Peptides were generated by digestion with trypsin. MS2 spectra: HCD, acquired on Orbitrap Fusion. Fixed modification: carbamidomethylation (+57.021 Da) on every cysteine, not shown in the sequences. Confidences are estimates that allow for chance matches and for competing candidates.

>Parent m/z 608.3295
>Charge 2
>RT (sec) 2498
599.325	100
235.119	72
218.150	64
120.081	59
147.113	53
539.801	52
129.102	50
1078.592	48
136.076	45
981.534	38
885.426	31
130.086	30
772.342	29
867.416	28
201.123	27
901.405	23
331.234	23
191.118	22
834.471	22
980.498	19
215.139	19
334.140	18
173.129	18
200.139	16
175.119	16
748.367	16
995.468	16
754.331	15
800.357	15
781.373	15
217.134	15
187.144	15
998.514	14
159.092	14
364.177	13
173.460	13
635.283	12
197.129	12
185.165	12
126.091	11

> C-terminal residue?
Lysine, symbol K.

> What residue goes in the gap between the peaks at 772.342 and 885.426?
Gap: 113.084 | Match: leucine or isoleucine (L/I) | Residue mass: 113.084

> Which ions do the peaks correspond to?
y1 +K	147.113
y2 +A	218.150
y3 +L	331.234
y7	834.471
y8 +F	981.534
y9 +P	1078.592
y9 2+	539.801
b2 +HP	235.119
b6	772.342
b7 +I	885.426
b8 +L	998.514
y1-H2O	129.102
y1-NH3	130.086
y2-H2O	200.139
y2-NH3	201.123
b3-H2O	364.177
b6-H2O	754.331
b7-H2O	867.416
b8-H2O	980.498
prec-H2O 2+	599.325
internal PFDQF	635.283
internal PFDQFI	748.367
imm. F	120.081

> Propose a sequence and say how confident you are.
HPFDQFILAK
ID confidence: confident, 99%

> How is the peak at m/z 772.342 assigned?
You are looking at b6 at m/z 772.342, which corresponds to the first 6 residues (HPFDQF), charge 1+.

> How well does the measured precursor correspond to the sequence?
m/z calculated: 608.3297. Resulting error: -0.3 ppm.

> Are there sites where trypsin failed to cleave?
None were missed.

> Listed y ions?
y1, y2, y3, y7, y8 and y9.